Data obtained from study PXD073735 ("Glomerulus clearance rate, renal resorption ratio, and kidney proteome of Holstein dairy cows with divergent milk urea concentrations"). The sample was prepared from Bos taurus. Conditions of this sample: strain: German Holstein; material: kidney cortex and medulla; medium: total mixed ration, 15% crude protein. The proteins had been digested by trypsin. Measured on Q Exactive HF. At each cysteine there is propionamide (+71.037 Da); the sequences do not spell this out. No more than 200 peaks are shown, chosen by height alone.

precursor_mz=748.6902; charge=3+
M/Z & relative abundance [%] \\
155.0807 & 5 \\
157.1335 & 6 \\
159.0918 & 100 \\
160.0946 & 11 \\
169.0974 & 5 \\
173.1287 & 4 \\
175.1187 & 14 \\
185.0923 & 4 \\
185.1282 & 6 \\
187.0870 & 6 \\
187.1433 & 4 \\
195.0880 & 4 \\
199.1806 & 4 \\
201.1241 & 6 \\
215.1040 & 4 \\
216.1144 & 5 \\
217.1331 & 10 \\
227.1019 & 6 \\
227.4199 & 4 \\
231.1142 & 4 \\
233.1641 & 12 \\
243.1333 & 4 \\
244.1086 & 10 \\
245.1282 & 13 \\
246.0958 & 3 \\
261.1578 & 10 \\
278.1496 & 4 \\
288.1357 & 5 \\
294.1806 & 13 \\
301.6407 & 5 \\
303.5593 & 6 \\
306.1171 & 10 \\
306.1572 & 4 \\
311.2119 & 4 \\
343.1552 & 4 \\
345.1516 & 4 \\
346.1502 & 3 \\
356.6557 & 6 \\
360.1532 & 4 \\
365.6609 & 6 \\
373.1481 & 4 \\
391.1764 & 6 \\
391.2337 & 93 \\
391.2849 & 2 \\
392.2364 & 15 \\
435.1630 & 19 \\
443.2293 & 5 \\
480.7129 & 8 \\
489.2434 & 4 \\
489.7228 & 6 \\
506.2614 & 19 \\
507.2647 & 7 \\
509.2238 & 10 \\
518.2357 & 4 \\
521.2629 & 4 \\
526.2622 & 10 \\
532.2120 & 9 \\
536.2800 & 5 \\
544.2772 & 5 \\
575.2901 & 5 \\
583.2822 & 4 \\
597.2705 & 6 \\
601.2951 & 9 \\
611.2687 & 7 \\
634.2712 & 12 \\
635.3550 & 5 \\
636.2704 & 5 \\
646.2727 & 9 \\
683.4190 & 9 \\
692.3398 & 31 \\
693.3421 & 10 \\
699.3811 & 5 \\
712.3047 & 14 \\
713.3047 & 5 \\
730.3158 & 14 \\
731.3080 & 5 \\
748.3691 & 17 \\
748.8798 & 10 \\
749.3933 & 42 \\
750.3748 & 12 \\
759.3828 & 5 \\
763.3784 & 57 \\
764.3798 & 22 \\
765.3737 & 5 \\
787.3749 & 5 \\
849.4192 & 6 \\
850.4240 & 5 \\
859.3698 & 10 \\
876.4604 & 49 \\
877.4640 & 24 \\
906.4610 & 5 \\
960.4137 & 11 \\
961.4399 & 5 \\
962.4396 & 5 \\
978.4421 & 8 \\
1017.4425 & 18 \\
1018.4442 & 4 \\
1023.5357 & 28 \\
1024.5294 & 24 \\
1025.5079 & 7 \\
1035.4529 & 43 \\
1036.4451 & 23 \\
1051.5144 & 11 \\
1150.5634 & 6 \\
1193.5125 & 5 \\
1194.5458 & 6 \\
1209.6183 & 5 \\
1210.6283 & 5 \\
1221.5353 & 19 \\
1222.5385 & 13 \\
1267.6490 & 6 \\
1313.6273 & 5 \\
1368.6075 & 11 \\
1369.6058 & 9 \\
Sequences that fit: {"[-17.0265]-QGHEPPTFTGWFLAWDPFK": "99%"}
Modifications: cyclisation to pyroglutamate on the N-terminus
Formula: C111H142N24O27
Mass error: +0.5 ppm
Explained intensity: 68%
Cleavages seen: 13 of 18
Observed mass: 2243.049 Da
Order taken from the database: Q1-H3, P6-T7, F8-T9, F18-K19
Fragment annotation: 157.13 int(LA-CO), 159.09 W immonium, 160.09 W immonium isotope, 185.13 int(LA), 195.09 int(GH), 216.11 int(GW-CO), 217.13 int(PF-CO), 227.10 int(EP), 233.16 int(FL-CO), 244.11 int(GW), 245.13 int(PF), 261.16 int(FL), 294.18 y2, 306.12 b3, 356.66 b7-H2O++, 360.15 int(DPF), 365.66 b7++, 373.15 int(AWD), 391.18 int(GWF), 391.23 y3, 392.24 y3 isotope, 435.16 b4, 443.23 int(PPTF), 480.71 b9-H2O++, 489.72 b9++, 506.26 y4, 507.26 y4 isotope, 509.22 b10-H2O++, 518.24 b10++, 532.21 b5, 544.28 int(PPTFT), 601.30 int(PPTFTG), 611.27 b11++, 692.34 y5, 693.34 y5 isotope, 712.30 b7-H2O, 713.30 b7-H2O isotope, 730.32 b7, 763.38 y6, 764.38 y6 isotope, 859.37 b8-H2O, 876.46 y7, 877.46 y7 isotope, 960.41 b9-H2O, 978.44 b9, 1017.44 b10-H2O, 1018.44 b10-H2O isotope, 1023.54 y8, 1035.45 b10, 1209.62 y9, 1210.63 y9 isotope, 1221.54 b11, 1222.54 b11 isotope, 1368.61 b12, 1369.61 b12 isotope